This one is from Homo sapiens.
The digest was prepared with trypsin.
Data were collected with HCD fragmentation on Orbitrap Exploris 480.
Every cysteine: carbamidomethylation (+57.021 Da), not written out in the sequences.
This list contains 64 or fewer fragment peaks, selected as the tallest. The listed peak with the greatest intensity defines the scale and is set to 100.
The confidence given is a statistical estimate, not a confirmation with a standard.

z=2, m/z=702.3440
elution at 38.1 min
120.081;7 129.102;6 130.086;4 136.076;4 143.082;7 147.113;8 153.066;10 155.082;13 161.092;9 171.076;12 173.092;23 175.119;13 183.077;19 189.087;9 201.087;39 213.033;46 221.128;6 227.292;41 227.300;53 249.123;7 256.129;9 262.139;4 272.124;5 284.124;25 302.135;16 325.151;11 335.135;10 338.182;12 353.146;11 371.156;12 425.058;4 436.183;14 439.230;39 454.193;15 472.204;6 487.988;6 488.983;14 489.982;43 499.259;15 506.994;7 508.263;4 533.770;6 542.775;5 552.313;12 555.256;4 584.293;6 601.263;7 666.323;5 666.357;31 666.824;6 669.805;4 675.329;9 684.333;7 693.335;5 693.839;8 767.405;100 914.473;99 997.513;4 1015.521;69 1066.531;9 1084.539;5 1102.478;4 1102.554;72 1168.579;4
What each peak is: {"y1 +R": 175.119, "y2 +Y": 338.182, "y3 +T": 439.230, "y4 +I": 552.313, "y5 +N": 666.357, "y6 +T": 767.405, "y7 +F": 914.473, "y8 +T": 1015.521, "y8²⁺": 508.263, "y9 +S": 1102.554, "b2 +EA": 201.087, "b3 +T": 302.135, "y8-H2O": 997.513, "y8-H2O²⁺": 499.259, "y9-H2O": 1084.539, "y9-H2O²⁺": 542.775, "b2-H2O": 183.077, "b3-H2O": 284.124, "b4-H2O": 371.156, "b5-H2O": 472.204, "a2": 173.092, "precursor-H2O²⁺": 693.335, "int TS-CO": 161.092, "int TS-H2O": 171.076, "int TS": 189.087, "int TF-CO": 221.128, "int TF": 249.123, "F immonium": 120.081, "Y immonium": 136.076, "precursor-H2O²⁺ 13C": 693.839}
Shortlist:
1. EATSTFTNITYR	0.99
Theoretical neutral mass: 1402.6729 Da
From protein: Integrin beta-3 (ITGB3, P05106)
Position in protein: 775-786
Organism: Homo sapiens